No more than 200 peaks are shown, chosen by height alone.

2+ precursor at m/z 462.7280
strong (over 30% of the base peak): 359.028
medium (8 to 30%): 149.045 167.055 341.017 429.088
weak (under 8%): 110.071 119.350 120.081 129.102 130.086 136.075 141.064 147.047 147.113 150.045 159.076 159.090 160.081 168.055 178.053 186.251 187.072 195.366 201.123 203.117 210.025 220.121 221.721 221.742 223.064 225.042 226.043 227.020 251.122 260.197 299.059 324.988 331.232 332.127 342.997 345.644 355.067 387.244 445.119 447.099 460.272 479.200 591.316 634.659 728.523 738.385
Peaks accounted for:
* 147.113 = y1 +K
* 260.197 = y2 +L
* 331.232 = y3 +A
* 460.272 = y4 +E
* 591.316 = y5 +M
* 738.385 = y6 +F
* 187.072 = b2 +DA
* 129.102 = y1-H2O
* 130.086 = y1-NH3
* 159.076 = a2
* 120.081 = immonium F
* 160.081 = a2 iso1
Ranking:
- DAFMEALK: 0.60
Measured neutral mass: 923.441 Da

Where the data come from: Proteolysis: trypsin. Instrument for these spectra: Orbitrap Fusion. Processing: isotope clusters collapsed and converted to charge 1; other peaks left as measured.